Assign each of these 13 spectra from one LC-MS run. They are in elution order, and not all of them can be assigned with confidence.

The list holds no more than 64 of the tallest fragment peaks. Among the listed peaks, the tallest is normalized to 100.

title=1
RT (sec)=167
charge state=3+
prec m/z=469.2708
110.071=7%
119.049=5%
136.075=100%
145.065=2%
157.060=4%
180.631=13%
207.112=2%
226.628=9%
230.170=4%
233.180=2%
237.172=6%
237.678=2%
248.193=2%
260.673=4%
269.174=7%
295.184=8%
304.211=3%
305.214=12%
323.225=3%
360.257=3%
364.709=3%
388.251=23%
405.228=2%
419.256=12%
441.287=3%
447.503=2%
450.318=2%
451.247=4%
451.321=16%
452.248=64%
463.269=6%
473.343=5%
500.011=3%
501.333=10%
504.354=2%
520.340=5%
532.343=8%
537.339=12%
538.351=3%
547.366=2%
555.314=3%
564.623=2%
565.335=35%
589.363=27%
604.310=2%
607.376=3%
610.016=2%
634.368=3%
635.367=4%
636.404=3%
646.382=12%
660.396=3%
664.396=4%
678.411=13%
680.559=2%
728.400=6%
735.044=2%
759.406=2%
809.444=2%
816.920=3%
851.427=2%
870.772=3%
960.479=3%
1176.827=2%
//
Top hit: (+304.21)-M(+15.99)IYAS(-18.01)SK(+304.21)
Estimated probability: 55%
Could also be: (+304.21)-M(+15.99)IYASS(-18.01)K(+304.21) (30%)
The doubt is over which residue is modified.
Assigned peaks (best match): [(451.321, "y1 +K(+304.21)"), (538.351, "y2 +S"), (607.376, "y3 +S(-18.01)"), (678.411, "y4 +A"), (452.248, "b1 +(+304.21)-M(+15.99)"), (565.335, "b2 +I"), (728.400, "b3 +Y"), (520.340, "y2-H2O"), (260.673, "y2-H2O 2+"), (589.363, "y3-H2O"), (295.184, "y3-H2O 2+"), (660.396, "y4-H2O"), (501.333, "b2-CH4SO"), (664.396, "b3-CH4SO"), (537.339, "a2"), (463.269, "p-H2O 3+"), (157.060, "int(S(-18.01)S)"), (136.075, "Y immonium"), (305.214, "cleaved tag")]

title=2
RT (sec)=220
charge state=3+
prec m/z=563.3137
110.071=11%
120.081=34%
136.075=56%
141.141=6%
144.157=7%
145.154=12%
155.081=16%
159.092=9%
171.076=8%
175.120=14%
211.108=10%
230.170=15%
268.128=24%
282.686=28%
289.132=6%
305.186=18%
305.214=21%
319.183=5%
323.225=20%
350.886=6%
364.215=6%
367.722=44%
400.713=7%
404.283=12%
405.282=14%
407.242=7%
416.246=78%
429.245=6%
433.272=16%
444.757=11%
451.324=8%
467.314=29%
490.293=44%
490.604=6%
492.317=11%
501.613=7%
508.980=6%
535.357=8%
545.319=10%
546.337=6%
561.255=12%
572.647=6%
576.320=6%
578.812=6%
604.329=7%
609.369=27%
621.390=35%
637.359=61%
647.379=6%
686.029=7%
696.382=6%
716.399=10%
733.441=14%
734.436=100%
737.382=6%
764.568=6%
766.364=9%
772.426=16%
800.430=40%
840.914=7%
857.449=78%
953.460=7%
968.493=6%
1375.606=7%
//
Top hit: (+304.21)-QGFYGPP(+15.99)GP(+15.99)K(+304.21)
Estimated probability: 90%
Matched intensity: 67%
Organism: Homo sapiens
Assigned peaks: [(451.324, "y1 +K(+304.21)"), (282.686, "y2 2+ +P(+15.99)"), (621.390, "y3 +G"), (734.436, "y4 +P(+15.99)"), (367.722, "y4 2+"), (416.246, "y5 2+ +P"), (444.757, "y6 2+ +G"), (433.272, "b1 +(+304.21)-Q"), (490.293, "b2 +G"), (637.359, "b3 +F"), (800.430, "b4 +Y"), (857.449, "b5 +G"), (405.282, "a1"), (609.369, "a3"), (772.426, "a4"), (155.081, "int(GP)"), (171.076, "int(P(+15.99)G)"), (211.108, "int(PP(+15.99))"), (268.128, "int(GPP(+15.99))"), (120.081, "F immonium"), (136.075, "Y immonium"), (305.214, "cleaved tag")]

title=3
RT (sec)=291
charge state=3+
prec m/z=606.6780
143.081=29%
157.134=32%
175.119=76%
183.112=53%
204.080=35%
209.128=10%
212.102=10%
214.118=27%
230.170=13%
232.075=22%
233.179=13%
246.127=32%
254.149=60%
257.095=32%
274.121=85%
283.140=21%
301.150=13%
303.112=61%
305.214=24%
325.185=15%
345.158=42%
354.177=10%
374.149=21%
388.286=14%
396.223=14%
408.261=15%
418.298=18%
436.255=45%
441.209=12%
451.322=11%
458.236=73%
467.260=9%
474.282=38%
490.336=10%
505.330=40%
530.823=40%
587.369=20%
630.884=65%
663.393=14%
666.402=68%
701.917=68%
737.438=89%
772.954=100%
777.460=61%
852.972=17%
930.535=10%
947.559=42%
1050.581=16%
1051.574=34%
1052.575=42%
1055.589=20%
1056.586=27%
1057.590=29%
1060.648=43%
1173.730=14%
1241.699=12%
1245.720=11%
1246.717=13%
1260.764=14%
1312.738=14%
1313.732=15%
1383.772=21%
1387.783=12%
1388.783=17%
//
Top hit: LC(+57.02)AAAASILGK(+304.21)PADR
Estimated probability: 99%
Matched intensity: 59%
Assigned peaks: [(175.119, "y1 +R"), (458.236, "y4 +PAD"), (947.559, "y6 +GK(+304.21)"), (474.282, "y6 2+"), (1060.648, "y7 +L"), (530.823, "y7 2+"), (1173.730, "y8 +I"), (587.369, "y8 2+"), (1260.764, "y9 +S"), (630.884, "y9 2+"), (666.402, "y10 2+ +A"), (701.917, "y11 2+ +A"), (737.438, "y12 2+ +A"), (772.954, "y13 2+ +A"), (852.972, "y14 2+ +C(+57.02)"), (274.121, "b2 +LC(+57.02)"), (345.158, "b3 +A"), (441.209, "y4-NH3"), (930.535, "y6-NH3"), (246.127, "a2"), (143.081, "int(AA)"), (204.080, "int(C(+57.02)A-CO)"), (214.118, "int(AAA)"), (232.075, "int(C(+57.02)A)"), (301.150, "int(AAAS)"), (303.112, "int(C(+57.02)AA)"), (374.149, "int(C(+57.02)AAA)"), (305.214, "cleaved tag")]

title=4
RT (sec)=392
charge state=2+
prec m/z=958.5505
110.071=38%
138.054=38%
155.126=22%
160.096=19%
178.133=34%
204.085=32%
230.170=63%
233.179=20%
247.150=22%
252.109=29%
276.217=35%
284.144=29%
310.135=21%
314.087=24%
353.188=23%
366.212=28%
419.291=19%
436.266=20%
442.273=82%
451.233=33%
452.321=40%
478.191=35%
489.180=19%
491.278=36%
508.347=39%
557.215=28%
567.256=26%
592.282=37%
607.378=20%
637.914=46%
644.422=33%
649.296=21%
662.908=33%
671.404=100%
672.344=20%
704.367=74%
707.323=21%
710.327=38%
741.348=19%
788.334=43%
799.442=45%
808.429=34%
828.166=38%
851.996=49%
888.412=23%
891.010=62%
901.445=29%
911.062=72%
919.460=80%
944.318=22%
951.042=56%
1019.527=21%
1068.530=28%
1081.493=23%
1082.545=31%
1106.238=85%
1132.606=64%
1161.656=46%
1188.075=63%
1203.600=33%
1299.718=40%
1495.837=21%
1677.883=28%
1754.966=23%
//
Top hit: (+304.21)-HFDSQVIIYGK(+304.21) as its M+1 isotope
Estimated probability: 98%
Matched intensity: 21%
Organism: Homo sapiens
Assigned peaks: [(508.347, "y2 +GK(+304.21)"), (671.404, "y3 +Y"), (442.273, "b1 +(+304.21)-H"), (704.367, "b3 +FD"), (919.460, "b5 +SQ"), (901.445, "b5-H2O"), (451.233, "b5-H2O 2+"), (478.191, "int(FDSQ)"), (110.071, "H immonium")]

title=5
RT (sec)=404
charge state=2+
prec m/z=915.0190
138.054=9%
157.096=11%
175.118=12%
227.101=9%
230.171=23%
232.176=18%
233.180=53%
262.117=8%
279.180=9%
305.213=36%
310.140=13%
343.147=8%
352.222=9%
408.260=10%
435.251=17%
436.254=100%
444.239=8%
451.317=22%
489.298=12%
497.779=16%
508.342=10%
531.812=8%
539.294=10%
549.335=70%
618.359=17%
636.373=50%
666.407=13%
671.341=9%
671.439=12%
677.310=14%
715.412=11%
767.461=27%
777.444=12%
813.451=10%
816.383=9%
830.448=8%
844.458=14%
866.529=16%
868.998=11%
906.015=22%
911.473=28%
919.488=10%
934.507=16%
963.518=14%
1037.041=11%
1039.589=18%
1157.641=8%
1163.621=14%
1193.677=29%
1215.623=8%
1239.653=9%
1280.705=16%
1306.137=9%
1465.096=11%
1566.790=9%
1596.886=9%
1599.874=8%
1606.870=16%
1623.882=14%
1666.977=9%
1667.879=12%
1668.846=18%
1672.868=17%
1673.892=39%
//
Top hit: (+304.21)-MISPETVTGTGK(+304.21)
Estimated probability: 99%
Matched intensity: 45%
Organism: Homo sapiens
Assigned peaks: [(451.317, "y1 +K(+304.21)"), (508.342, "y2 +G"), (666.407, "y4 +GT"), (767.461, "y5 +T"), (866.529, "y6 +V"), (1193.677, "y9 +PET"), (1280.705, "y10 +S"), (436.254, "b1 +(+304.21)-M"), (549.335, "b2 +I"), (636.373, "b3 +S"), (963.518, "b6 +PET"), (1163.621, "b8 +VT"), (618.359, "b3-H2O"), (715.412, "b4-H2O"), (844.458, "b5-H2O"), (408.260, "a1"), (906.015, "p-H2O 2+"), (227.101, "int(PE)"), (305.213, "cleaved tag")]

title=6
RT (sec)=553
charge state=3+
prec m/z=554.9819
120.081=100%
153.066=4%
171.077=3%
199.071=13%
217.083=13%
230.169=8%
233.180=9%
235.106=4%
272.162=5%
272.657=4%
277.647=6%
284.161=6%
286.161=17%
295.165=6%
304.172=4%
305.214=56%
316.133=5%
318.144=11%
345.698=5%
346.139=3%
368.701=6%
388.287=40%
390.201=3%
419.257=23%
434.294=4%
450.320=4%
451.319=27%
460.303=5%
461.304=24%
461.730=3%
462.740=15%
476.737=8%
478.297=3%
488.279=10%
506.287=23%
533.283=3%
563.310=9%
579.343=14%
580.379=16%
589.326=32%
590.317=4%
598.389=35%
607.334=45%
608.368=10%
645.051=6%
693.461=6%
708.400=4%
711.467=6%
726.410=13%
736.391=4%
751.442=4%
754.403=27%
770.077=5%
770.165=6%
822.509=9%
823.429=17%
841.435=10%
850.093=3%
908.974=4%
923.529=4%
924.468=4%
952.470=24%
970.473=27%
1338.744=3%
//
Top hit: none found

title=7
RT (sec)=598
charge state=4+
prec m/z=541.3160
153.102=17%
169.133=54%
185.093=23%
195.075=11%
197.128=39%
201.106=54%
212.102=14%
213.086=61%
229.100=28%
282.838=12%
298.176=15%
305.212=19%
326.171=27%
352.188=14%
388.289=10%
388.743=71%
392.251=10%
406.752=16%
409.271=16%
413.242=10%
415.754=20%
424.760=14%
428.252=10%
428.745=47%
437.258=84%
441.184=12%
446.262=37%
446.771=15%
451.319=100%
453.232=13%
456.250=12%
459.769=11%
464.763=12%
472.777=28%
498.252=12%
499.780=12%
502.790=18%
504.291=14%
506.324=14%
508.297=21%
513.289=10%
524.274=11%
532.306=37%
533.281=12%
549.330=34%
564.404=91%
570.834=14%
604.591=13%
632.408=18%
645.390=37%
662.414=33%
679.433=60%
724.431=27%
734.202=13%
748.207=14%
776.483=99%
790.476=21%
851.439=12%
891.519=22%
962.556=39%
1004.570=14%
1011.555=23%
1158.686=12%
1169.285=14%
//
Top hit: (+304.21)-SR(+0.98)LQTAPVPMPDLK(+304.21)
Estimated probability: 90%
Matched intensity: 68%
Organism: Homo sapiens
Assigned peaks: [(451.319, "y1 +K(+304.21)"), (564.404, "y2 +L"), (679.433, "y3 +D"), (776.483, "y4 +P"), (388.743, "y4 2+"), (1004.570, "y6 +PM"), (502.790, "y6 2+"), (392.251, "b1 +(+304.21)-S"), (549.330, "b2 +R(+0.98)"), (662.414, "b3 +L"), (790.476, "b4 +Q"), (891.519, "b5 +T"), (446.262, "b5 2+"), (962.556, "b6 +A"), (1158.686, "b8 +PV"), (532.306, "b2-NH3"), (645.390, "b3-NH3"), (437.258, "b5-H2O 2+"), (472.777, "b6-H2O 2+"), (570.834, "b8-H2O 2+"), (169.133, "int(PV-CO)"), (185.093, "int(PD-CO)"), (197.128, "int(PV)"), (201.106, "int(PM-CO)"), (213.086, "int(PD)"), (229.100, "int(PM)"), (326.171, "int(PDL)"), (305.212, "cleaved tag")]

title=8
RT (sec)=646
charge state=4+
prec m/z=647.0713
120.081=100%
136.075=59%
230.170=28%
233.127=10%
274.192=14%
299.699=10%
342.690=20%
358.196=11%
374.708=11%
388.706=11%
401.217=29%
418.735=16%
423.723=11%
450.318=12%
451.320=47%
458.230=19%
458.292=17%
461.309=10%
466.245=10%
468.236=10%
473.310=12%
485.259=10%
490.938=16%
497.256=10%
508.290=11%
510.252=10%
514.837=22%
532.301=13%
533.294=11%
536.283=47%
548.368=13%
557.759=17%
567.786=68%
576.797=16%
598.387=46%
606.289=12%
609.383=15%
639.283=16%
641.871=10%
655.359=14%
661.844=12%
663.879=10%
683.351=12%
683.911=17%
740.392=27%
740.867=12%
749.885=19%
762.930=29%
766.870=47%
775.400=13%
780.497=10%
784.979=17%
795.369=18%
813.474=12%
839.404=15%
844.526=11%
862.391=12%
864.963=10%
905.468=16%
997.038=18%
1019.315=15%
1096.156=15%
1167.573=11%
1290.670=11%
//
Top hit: (+304.21)-C(+57.02)AFSSQEPYFSYSGAFK(+304.21) as its M+1 isotope
Estimated probability: 85%
Matched intensity: 31%
Organism: Homo sapiens
Assigned peaks: [(451.320, "y1 +K(+304.21)"), (598.387, "y2 +F"), (299.699, "y2 2+"), (813.474, "y5 +SGA"), (532.301, "y7 2+ +SY"), (536.283, "b2 +(+304.21)-C(+57.02)A"), (683.351, "b3 +F"), (839.404, "b5-H2O"), (508.290, "a2"), (655.359, "a3"), (120.081, "F immonium"), (136.075, "Y immonium")]

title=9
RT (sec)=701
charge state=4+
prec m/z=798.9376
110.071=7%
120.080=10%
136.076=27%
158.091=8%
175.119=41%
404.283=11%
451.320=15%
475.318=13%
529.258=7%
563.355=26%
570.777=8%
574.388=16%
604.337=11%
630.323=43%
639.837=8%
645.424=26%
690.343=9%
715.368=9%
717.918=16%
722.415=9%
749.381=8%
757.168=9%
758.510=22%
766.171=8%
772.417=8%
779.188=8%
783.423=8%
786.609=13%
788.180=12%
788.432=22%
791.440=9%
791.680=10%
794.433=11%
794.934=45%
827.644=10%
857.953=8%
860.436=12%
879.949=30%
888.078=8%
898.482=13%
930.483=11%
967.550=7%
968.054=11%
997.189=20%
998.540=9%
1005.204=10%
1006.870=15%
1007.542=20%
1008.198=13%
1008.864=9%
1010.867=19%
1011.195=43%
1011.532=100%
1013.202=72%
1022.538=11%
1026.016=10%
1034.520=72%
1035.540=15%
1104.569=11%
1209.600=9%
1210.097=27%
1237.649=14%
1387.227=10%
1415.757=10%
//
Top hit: (+304.21)-VAVAIPNRPPDAVLTDTTSLNQAALYR with a sodium ion in place of a proton (+21.982 Da); the site is not settled
Estimated probability: 40%
Assigned peaks: [(175.119, "y1 +R"), (1035.540, "y9"), (1237.649, "y11 +TT"), (879.949, "y16 2+"), (1034.520, "y19 2+ +PPD"), (930.483, "y26 3+"), (404.283, "b1 +(+304.21)-V"), (475.318, "b2 +A"), (574.388, "b3 +V"), (645.424, "b4 +A"), (758.510, "b5 +I"), (563.355, "b8 2+ +PNR"), (717.918, "b11 2+ +PPD"), (158.091, "y1-NH3"), (1026.016, "y19-NH3 2+"), (1209.600, "y22-NH3 2+"), (794.433, "p-H2O 4+"), (136.076, "Y immonium")]

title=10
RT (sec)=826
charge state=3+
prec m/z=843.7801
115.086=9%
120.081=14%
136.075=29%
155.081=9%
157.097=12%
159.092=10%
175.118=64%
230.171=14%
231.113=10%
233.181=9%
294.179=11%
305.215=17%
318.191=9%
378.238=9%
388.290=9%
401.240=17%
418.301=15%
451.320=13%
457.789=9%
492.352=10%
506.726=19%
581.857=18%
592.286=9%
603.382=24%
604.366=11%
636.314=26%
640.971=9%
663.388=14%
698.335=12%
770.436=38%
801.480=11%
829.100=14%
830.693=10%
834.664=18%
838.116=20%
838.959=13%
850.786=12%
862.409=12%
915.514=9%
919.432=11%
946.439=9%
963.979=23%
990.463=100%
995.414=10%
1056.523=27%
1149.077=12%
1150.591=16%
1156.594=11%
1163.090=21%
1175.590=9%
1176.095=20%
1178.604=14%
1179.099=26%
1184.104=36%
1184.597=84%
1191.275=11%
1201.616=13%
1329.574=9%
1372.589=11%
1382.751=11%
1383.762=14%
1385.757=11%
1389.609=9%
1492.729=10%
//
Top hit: (+304.21)-IGQPTLLLYVDAGPETMTQR + a sodium ion in place of a proton (+21.982 Da) (site open)
Estimated probability: 40%
Assigned peaks: [(175.118, "y1 +R"), (636.314, "y5"), (862.409, "y7 +PE"), (919.432, "y8 +G"), (990.463, "y9 +A"), (1389.609, "y12 +YVD(+21.98)"), (963.979, "y17 2+"), (1056.523, "y19 2+ +GQ"), (418.301, "b1 +(+304.21)-I"), (603.382, "b3 +GQ"), (801.480, "b5 +PT"), (1372.589, "y12-NH3"), (838.116, "p-NH3 3+"), (136.075, "Y immonium"), (305.215, "cleaved tag")]

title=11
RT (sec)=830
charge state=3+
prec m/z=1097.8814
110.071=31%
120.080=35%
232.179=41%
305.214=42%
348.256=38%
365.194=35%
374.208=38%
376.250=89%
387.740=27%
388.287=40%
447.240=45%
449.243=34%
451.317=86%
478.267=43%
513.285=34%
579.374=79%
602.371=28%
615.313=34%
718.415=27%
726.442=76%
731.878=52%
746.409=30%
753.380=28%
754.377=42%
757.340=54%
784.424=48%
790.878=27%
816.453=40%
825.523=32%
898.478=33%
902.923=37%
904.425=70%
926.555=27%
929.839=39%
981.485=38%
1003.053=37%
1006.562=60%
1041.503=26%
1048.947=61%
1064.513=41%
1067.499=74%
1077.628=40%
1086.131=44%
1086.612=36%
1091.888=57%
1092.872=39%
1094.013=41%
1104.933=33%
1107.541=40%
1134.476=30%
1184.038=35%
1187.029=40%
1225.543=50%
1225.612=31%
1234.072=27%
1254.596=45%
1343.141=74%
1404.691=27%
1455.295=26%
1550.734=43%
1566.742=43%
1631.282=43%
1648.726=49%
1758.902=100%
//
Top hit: (+304.21)-ANQQFLVYC(+57.02)EIDGSGNGWTVFQK(+304.21), carrying a sodium ion in place of a proton (+21.982 Da) at an undetermined site
Estimated probability: 40%
Assigned peaks: [(451.317, "y1 +K(+304.21)"), (579.374, "y2 +Q"), (726.442, "y3 +F"), (825.523, "y4 +V"), (926.555, "y5 +T"), (1094.013, "y16 2+"), (376.250, "b1 +(+304.21)-A"), (746.409, "b4 +NQQ"), (1006.562, "b6 +FL"), (348.256, "a1"), (718.415, "a4"), (1091.888, "p-H2O 3+"), (120.080, "F immonium"), (305.214, "cleaved tag")]

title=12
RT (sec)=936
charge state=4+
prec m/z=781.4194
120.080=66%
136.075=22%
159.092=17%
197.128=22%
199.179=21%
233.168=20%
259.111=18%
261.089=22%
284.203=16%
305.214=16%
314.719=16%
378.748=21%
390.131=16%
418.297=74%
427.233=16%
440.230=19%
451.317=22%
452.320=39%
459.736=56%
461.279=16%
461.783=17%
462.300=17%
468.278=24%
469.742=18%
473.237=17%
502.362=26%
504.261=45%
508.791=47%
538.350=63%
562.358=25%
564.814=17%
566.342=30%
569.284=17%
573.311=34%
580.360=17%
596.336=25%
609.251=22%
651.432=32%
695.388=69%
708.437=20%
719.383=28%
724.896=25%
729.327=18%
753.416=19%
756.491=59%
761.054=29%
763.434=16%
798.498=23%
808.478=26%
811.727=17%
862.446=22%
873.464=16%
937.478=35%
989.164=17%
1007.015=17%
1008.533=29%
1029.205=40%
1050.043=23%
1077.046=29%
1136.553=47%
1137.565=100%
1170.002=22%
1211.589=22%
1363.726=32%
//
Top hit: (+304.21)-IPLQMEELSTAVYSNDDLFISK(+304.21) as its M+1 isotope
Estimated probability: 90%
Matched intensity: 21%
Organism: Homo sapiens
Assigned peaks: [(451.317, "y1 +K(+304.21)"), (538.350, "y2 +S"), (651.432, "y3 +I"), (798.498, "y4 +F"), (418.297, "b1 +(+304.21)-I"), (756.491, "b4 +PLQ"), (120.080, "F immonium"), (136.075, "Y immonium"), (305.214, "cleaved tag")]

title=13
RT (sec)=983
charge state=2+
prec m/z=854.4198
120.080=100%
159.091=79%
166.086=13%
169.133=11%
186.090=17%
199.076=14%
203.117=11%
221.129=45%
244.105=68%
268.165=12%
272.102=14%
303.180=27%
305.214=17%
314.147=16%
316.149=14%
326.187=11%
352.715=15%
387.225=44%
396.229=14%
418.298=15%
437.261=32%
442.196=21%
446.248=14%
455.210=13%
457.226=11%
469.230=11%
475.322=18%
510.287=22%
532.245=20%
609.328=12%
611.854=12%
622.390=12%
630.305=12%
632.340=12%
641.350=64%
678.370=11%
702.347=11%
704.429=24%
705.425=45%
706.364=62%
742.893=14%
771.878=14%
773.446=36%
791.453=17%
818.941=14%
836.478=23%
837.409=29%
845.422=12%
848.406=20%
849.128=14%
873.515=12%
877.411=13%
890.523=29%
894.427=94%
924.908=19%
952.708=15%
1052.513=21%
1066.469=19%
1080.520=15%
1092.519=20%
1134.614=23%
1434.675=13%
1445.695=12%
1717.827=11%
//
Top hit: (+304.21)-EASNMGWLTFTF
Estimated probability: 60%
Assigned peaks: [(166.086, "y1 +F"), (706.364, "b4"), (837.409, "b5 +M"), (894.427, "b6 +G"), (1080.520, "b7 +W"), (877.411, "b6-NH3"), (678.370, "a4"), (1052.513, "a7"), (845.422, "p-H2O 2+"), (120.080, "F immonium"), (159.091, "W immonium"), (305.214, "cleaved tag")]

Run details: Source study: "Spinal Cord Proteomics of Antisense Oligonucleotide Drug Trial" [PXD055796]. The biological source of the sample is Homo sapiens. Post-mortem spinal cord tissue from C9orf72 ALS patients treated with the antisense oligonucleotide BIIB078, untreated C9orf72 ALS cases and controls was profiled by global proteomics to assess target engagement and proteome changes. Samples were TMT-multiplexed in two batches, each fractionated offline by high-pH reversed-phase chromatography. Conditions of this sample: run type: fraction series; material: spinal cord tissue; extract: high-pH reversed-phase peptide fraction; fraction: 06. Digestion protease: trypsin. The peptide ions were fragmented by HCD; the mass spectrometer was Orbitrap Astral.